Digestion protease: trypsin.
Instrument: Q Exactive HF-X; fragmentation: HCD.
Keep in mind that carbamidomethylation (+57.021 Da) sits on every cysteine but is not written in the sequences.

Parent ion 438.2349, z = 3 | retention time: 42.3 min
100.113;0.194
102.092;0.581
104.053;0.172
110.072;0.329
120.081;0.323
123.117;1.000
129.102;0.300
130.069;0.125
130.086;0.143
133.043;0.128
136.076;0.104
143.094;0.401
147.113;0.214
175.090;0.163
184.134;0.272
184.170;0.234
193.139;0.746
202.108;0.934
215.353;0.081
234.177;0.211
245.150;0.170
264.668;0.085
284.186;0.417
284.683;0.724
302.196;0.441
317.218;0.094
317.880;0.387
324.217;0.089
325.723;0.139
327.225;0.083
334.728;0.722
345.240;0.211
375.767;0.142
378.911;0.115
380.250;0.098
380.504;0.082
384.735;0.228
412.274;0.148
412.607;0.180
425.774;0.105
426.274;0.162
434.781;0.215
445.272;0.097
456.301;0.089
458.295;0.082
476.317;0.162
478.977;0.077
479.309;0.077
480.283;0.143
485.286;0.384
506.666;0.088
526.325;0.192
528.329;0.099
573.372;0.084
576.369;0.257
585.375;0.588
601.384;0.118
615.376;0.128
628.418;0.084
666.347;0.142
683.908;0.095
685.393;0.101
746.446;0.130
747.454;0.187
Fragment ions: y1 +K at 147.113, y3 +GL at 317.218, y4 +Y at 480.283, y6 +GE at 666.347, y1-H2O at 129.102, y1-NH3 at 130.086, Imm-F at 120.081, Imm-Y at 136.076
Top hit: ANKVSFGEYGLK (prob. 90%)
Precursor mass error: +0.4 ppm; Backbone bonds with an ion: 4 of 11; Order not shown by the fragments: A1-F6, G7-E8, G10-L11